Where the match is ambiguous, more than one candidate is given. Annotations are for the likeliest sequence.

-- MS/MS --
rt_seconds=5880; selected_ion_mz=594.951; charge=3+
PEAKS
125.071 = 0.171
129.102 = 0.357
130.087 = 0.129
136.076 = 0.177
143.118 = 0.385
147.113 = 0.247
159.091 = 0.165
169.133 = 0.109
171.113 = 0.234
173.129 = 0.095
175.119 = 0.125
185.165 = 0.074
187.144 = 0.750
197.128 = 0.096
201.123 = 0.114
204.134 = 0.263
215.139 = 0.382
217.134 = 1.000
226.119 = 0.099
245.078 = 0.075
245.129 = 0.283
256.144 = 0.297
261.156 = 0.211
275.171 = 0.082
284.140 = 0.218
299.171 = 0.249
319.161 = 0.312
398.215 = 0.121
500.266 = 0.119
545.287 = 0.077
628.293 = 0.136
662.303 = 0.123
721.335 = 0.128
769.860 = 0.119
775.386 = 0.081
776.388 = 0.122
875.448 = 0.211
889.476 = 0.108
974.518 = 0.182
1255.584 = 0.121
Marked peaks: 129.102 y1-H2O, 130.087 y1-NH3, 147.113 y1, 159.091 imm W, 217.134 a2, 245.129 b2, 261.156 y2, 398.215 y3, 545.287 y4, 628.293 y11(2+), 721.335 y12(2+), 769.860 y13(2+), 1255.584 y11
Peptide call: PFPWSDGNHSLFHNK
Estimated confidence: 99%
Other contenders: n/a
Theoretical neutral mass: 1781.8274 Da
Intensity explained: 37%
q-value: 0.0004
Protein match: Cytochrome c oxidase subunit 6A, mitochondrial (cox-6A, Q20779)
Taxon: Caenorhabditis elegans

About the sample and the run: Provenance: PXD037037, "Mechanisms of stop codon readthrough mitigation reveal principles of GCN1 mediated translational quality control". Species listed for the study: Caenorhabditis elegans and Homo sapiens. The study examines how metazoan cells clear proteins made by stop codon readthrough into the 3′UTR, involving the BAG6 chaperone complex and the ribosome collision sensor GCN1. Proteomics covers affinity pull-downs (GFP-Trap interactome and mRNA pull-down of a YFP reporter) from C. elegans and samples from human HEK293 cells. The protein sample was treated with trypsin for digestion. Instrument and fragmentation method: Q Exactive HF, HCD.